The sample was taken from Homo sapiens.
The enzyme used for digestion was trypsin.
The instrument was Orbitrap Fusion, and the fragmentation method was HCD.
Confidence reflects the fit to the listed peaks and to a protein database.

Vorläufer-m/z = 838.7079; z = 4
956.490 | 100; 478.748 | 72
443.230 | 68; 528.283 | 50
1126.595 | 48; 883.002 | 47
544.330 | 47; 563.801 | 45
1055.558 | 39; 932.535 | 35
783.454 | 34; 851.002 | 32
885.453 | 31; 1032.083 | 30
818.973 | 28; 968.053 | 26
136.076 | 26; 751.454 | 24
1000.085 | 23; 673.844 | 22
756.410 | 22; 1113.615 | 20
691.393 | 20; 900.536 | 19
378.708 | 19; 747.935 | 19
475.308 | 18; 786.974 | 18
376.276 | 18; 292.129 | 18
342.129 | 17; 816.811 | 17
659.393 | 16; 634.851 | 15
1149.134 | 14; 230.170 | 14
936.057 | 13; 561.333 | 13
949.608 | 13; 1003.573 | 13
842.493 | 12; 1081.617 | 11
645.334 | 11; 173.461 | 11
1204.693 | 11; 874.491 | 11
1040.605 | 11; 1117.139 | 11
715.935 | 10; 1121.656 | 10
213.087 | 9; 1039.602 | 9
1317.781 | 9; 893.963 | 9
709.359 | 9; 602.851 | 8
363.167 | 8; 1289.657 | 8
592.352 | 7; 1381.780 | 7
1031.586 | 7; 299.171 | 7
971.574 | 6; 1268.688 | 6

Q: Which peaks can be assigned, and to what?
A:
136.076 → Y immonium
213.087 → int. PD
230.170 → tag ion
292.129 → int. AYG
299.171 → int. AVQ
342.129 → int. PDE
363.167 → int. AYGA
376.276 → y_1
475.308 → y_4++
544.330 → b_3
561.333 → y_6++
592.352 → y_3
602.851 → y_7-CH4SO++
634.851 → y_7++
659.393 → y_8-CH4SO++
691.393 → y_8++
715.935 → y_9-CH4SO++
747.935 → y_9++
751.454 → y_10-CH4SO++
756.410 → b_5
783.454 → y_10++
786.974 → y_11-CH4SO++
818.973 → y_11++
851.002 → y_12-CH4SO++
874.491 → y_12-NH3++
883.002 → y_12++
885.453 → b_6
900.536 → y_13-CH4SO++
932.535 → y_13++
936.057 → y_14-CH4SO++
949.608 → y_4
956.490 → b_7
968.053 → y_14++
971.574 → y_15-CH4SO++
1000.085 → y_16-CH4SO++
1003.573 → y_15++
1032.083 → y_16++
1055.558 → b_8
1081.617 → y_17-CH4SO++
1113.615 → y_17++
1117.139 → y_18-CH4SO++
1121.656 → y_6
1126.595 → b_9
1149.134 → y_18++
1204.693 → y_7-CH4SO
1268.688 → y_7
1289.657 → b_10
1317.781 → y_8-CH4SO
1381.780 → y_8

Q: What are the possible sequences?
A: {"[TMT6plex]-SINPDEAVAYGAAVQAAILM[Oxidation]GDK[TMT6plex]SEK[TMT6plex]": "very high, 99%"}

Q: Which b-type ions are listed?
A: b3, b5, b6, b7, b8, b9 and b10.